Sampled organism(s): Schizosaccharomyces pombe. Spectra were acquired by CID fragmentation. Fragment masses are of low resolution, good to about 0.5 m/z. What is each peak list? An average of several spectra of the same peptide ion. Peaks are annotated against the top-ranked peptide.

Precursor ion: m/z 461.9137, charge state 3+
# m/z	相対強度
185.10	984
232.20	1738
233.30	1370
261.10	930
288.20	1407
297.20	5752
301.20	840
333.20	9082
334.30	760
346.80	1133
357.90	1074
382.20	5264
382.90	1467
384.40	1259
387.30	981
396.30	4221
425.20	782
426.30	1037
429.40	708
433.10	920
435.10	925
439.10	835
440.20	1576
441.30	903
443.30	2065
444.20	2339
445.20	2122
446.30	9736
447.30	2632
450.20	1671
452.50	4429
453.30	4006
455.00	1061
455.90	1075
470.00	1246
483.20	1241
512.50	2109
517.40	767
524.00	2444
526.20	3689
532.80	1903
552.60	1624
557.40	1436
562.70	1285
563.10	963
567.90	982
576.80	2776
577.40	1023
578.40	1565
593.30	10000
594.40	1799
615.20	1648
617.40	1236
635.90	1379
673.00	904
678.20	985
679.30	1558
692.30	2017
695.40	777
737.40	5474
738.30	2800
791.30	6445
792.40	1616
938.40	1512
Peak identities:
232.20 → y2 +GR
333.20 → y3 +T
446.30 → y4 +I
593.30 → y5 +F
297.20 → y5²⁺
578.40 → y10²⁺
635.90 → y11²⁺ +D
791.30 → b7
396.30 → b7²⁺
938.40 → b8 +F
470.00 → b8²⁺
526.20 → b9²⁺ +I
576.80 → b10²⁺ +T
387.30 → b7-H2O²⁺
517.40 → b9-H2O²⁺
567.90 → b10-H2O²⁺
444.20 → a4
346.80 → y6²⁺ or b6²⁺
692.30 → b6 or y6
455.90 → parent-H2O³⁺
447.30 → y4 13C
594.40 → y5 13C
792.40 → b7 13C
Peptide: LDKDGYVFITGR
ID confidence: 99%
Competing matches: -
PTMs: none | Elemental formula: C63H98N16O19 | Bonds covered: 6 of 11 | Protein's organism: Schizosaccharomyces pombe